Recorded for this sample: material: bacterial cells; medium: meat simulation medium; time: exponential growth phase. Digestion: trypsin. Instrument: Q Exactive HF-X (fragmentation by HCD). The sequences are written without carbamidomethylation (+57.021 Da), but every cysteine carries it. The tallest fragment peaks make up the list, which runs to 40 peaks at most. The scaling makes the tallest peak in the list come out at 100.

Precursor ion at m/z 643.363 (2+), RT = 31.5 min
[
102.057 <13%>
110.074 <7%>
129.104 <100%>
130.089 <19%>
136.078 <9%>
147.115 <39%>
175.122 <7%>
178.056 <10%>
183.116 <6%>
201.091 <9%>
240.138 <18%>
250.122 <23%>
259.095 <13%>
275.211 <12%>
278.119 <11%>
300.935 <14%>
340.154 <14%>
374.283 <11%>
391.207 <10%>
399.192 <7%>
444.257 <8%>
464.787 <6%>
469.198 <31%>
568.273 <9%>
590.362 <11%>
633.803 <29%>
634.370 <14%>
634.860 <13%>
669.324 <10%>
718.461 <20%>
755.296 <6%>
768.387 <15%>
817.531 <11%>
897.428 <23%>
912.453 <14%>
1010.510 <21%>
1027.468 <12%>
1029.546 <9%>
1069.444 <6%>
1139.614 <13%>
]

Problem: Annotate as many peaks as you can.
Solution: 147.115 -> y_1, 275.211 -> y_2, 374.283 -> y_3, 590.362 -> y_5, 718.461 -> y_6, 817.531 -> y_7, 340.154 -> b_3, 469.198 -> b_4, 568.273 -> b_5, 912.453 -> b_8, 1139.614 -> b_10, 129.104 -> y_1-H2O, 130.089 -> y_1-NH3, 464.787 -> y_8-H2O 2+, 183.116 -> a_2, 634.370 -> precursor-H2O 2+, 634.860 -> precursor-NH3 2+, 102.057 -> immonium E

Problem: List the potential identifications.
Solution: (-17.03)-QVEEVKSEVKK
Certainty: 99%
Competing matches: none

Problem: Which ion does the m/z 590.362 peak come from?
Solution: The identity of the m/z 590.362 peak is y_5: the last 5 residues (SEVKK), charge 1+.

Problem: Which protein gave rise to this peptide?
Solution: YtxH domain-containing protein (RAK27_06805, A0AAW9K207, Carnobacterium maltaromaticum), residues 167 to 177.

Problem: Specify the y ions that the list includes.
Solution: y1, y2, y3, y5, y6 and y7.

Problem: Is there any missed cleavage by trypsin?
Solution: 2 left uncut: after K6 and K10.